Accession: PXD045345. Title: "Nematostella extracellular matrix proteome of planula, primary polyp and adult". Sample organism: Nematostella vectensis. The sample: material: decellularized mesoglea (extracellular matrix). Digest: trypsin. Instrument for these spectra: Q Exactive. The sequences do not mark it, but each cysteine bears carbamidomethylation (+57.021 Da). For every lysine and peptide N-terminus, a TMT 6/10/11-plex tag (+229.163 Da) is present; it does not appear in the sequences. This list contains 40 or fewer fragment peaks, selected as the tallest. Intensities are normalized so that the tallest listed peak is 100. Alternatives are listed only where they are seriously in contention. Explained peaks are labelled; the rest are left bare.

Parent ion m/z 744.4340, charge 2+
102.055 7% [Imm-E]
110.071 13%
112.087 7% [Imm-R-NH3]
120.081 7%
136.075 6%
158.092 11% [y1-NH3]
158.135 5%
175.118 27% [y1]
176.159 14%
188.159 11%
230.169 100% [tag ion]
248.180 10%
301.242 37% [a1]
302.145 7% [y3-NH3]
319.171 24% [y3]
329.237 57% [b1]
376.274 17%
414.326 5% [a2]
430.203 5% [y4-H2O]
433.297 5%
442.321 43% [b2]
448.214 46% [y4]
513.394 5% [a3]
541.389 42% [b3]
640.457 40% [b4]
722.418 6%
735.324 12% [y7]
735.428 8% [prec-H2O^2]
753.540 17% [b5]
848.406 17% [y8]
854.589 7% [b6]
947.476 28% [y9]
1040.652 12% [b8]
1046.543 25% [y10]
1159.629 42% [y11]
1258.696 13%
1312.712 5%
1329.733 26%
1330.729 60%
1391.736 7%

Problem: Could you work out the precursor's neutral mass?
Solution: With 1.00728 as the proton mass, (m/z − 1.00728) × 2 = 1486.853 Da.

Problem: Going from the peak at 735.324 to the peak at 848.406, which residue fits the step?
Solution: With a residue mass of 113.084, leucine or isoleucine (L/I) matches the gap of 113.082.

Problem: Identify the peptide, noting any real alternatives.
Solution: VLVVITADESGR
Confidence: 99%
Lower-ranked matches: none

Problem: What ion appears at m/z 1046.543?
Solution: m/z 1046.543 = y10; the last 10 residues (VVITADESGR), charge 1+.

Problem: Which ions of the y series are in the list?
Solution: y1, y3, y4, y7, y8, y9, y10 and y11.

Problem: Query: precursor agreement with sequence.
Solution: The theoretical value, m/z 744.4352, yields a relative error of -1.6 ppm.

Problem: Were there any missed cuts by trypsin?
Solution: No missed sites.